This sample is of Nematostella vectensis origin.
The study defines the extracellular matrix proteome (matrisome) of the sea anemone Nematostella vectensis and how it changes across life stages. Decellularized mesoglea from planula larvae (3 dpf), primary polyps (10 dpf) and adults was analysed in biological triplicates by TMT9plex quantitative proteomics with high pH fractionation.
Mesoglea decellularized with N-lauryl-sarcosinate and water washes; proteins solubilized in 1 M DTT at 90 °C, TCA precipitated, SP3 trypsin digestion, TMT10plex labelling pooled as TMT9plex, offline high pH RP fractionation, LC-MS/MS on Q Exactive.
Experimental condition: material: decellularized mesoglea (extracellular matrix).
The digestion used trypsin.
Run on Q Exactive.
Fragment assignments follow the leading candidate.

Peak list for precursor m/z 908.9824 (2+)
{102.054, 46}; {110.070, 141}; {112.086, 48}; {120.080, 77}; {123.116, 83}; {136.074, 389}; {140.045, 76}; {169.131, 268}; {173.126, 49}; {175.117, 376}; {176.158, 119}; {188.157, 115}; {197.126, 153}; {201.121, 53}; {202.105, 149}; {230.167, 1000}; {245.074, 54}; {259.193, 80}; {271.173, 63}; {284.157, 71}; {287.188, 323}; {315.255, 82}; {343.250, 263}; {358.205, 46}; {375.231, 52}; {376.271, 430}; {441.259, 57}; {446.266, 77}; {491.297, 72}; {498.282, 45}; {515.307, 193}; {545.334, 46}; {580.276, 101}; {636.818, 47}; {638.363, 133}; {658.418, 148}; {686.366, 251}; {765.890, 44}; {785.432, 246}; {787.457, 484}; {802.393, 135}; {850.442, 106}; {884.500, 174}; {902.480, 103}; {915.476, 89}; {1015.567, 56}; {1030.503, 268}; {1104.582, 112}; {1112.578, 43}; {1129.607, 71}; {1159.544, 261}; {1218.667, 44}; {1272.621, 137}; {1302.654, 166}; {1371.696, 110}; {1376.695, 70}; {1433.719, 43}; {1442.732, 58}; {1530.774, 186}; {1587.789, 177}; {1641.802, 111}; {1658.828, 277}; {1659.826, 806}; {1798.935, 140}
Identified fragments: 102.054 (Imm-E), 112.086 (Imm-R-NH3), 175.117 (y1), 230.167 (intact tag), 259.193 (a1), 271.173 (y2-NH3), 287.188 (b1), 358.205 (y3-NH3), 375.231 (y3), 441.259 (b3), 446.266 (y4), 498.282 (b4), 545.334 (y5), 658.418 (y6), 765.890 (y14^2), 787.457 (y7), 802.393 (b6), 902.480 (y8), 915.476 (b7), 1015.567 (y9), 1030.503 (b8), 1112.578 (y10-NH3), 1129.607 (y10), 1159.544 (b9), 1272.621 (b10), 1302.654 (y11-NH3), 1371.696 (b11), 1376.695 (y12), 1433.719 (y13), 1442.732 (b12), 1530.774 (y14)
Putative peptide: (tmt)-GPGGW(kyn)NIDELVASLR - 90%
Chemical formula: C77[13C]4H130N21[15N]O25
Monoisotopic mass: 1815.9682 Da
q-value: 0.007
Observed mass: 1815.950 Da